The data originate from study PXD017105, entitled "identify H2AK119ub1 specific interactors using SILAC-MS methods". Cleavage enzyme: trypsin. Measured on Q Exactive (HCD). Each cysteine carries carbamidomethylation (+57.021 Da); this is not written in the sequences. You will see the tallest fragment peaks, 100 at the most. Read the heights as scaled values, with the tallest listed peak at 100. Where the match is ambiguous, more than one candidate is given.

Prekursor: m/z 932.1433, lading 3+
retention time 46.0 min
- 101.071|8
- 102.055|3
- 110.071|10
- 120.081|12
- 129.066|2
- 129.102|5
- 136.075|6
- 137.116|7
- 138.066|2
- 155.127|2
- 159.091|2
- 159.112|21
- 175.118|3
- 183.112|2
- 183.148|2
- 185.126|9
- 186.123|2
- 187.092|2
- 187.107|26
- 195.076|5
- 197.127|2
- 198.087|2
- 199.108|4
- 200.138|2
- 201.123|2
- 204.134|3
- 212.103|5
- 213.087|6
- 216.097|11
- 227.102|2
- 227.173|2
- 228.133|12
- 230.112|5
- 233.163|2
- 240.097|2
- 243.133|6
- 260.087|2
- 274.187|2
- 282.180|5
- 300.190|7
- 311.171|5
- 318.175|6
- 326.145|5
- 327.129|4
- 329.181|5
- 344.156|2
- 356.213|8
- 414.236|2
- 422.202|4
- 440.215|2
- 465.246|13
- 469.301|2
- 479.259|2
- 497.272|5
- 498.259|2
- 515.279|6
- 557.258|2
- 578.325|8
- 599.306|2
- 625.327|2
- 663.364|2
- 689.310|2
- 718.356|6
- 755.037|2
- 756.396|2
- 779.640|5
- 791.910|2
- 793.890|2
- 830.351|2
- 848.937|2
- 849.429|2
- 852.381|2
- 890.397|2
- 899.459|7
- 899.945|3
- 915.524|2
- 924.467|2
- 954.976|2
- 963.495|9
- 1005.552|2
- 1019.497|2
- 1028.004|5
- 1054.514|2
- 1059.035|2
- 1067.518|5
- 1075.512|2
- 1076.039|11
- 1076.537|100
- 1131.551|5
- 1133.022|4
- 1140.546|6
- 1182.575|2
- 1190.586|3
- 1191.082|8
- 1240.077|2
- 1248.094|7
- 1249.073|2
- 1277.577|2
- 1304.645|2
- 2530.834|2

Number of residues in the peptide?
Residues: 26.

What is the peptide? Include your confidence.
- SVLNTQPEQTNAGEVASSLSSTEIR[Label:13C(6)15N(4)]R[Label:13C(6)15N(4)] - firm

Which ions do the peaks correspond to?
| m/z | ion |
|---|---|
| 101.071 | imm Q |
| 102.055 | imm E |
| 129.066 | AG internal |
| 159.112 | a2 |
| 183.112 | SL-18 internal |
| 185.126 | y1 |
| 187.107 | b2 |
| 198.087 | NT-18 internal |
| 199.108 | PE-28 internal |
| 200.138 | LN-28 internal |
| 201.123 | SL internal |
| 212.103 | TQ-18 internal |
| 216.097 | NT internal |
| 227.102 | PE internal |
| 228.133 | LN internal |
| 230.112 | TQ internal |
| 243.133 | EI internal |
| 282.180 | b3-18 |
| 300.190 | b3 |
| 311.171 | LNT-18 internal |
| 326.145 | NTQ-18 internal |
| 329.181 | LNT internal |
| 344.156 | NTQ internal |
| 414.236 | b4 |
| 497.272 | b5-18 |
| 498.259 | b5-17 |
| 515.279 | b5 |
| 625.327 | b6-18 |
| 663.364 | y12^2+ |
| 756.396 | y14^2+ |
| 791.910 | y15^2+ |
| 848.937 | y16^2+ |
| 899.459 | y17^2+ |
| 954.976 | y18-17^2+ |
| 963.495 | y18^2+ |
| 1019.497 | y19-17^2+ |
| 1028.004 | y19^2+ |
| 1067.518 | y20-18^2+ |
| 1076.537 | y20^2+ |
| 1131.551 | y21-18^2+ |
| 1140.546 | y21^2+ |
| 1182.575 | y22-17^2+ |
| 1191.082 | y22^2+ |
| 1248.094 | y23^2+ |
| 1304.645 | y24^2+ |

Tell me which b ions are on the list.
b2, b3, b4 and b5.